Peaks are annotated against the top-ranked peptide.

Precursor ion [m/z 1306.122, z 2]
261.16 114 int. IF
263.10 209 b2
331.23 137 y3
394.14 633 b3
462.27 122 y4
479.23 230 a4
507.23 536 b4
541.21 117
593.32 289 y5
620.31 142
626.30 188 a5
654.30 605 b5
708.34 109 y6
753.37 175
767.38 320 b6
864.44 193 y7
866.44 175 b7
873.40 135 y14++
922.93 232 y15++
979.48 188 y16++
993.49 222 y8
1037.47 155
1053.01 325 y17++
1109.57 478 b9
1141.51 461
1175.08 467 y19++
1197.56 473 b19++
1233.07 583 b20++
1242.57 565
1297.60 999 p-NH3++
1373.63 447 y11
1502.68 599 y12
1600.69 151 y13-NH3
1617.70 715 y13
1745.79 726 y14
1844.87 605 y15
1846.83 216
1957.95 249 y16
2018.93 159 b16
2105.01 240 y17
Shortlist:
  FDMIFIVKDEHNEERDMMLAK [99%]
Formula: C114H179N29O35S3
Calculated mass: 2610.2281 Da
Explained intensity: 87%
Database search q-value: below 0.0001

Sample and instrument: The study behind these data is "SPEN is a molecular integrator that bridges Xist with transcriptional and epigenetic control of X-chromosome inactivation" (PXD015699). Species of origin: Mus musculus. Sample conditions: material: nuclear extract; extract: GFP-trap immunoprecipitate. For digestion, trypsin was used. Instrument: Q Exactive HF-X, HCD.